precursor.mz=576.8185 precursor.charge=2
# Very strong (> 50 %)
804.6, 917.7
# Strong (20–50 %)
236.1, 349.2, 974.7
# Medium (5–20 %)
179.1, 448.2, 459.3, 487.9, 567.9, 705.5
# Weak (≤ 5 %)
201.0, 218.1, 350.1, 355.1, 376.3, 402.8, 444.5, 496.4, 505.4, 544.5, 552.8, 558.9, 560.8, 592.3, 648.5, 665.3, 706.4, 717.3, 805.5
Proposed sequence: [TMT6plex]-FQSIVIGC[Carbamidomethyl]
Estimated confidence: 99%
Mods: a TMT 6/10/11-plex tag on the N-terminus and carbamidomethylation on C8
Calculated mass: 1151.6212 Da
Error: +1.1 ppm
Bond coverage: 5 of 7
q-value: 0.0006
Organism: Homo sapiens
Observed mass: 1151.622 Da
Termini: one end was not made by the enzyme
Assigned peaks:
| m/z | ion |
|---|---|
| 179.1 | y1 |
| 236.1 | y2 |
| 349.2 | y3 |
| 448.2 | y4 |
| 592.3 | b3 |
| 705.5 | b4 |
| 804.6 | b5 |
| 917.7 | b6 |
| 974.7 | b7 |
| 567.9 | precursor-H2O++ |
| 350.1 | y3 isotope |
| 706.4 | b4 isotope |
| 805.5 | b5 isotope |

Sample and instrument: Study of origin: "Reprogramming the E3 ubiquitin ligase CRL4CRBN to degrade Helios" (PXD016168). Biological source: Homo sapiens. Conditions of this sample: run type: fraction series; strain: Jurkat; material: cells; health: T-cell acute lymphoblastic leukemia cell line; time: 4 hours; tmt channels: vehicle (DMSO) x3, ALV1 1 µM, ALV2 1 µM; fraction: 8. The digesting enzyme was trypsin. Note that the data were acquired on Orbitrap Fusion Lumos with CID fragmentation. MS2 resolution: low (0.5 m/z tolerance).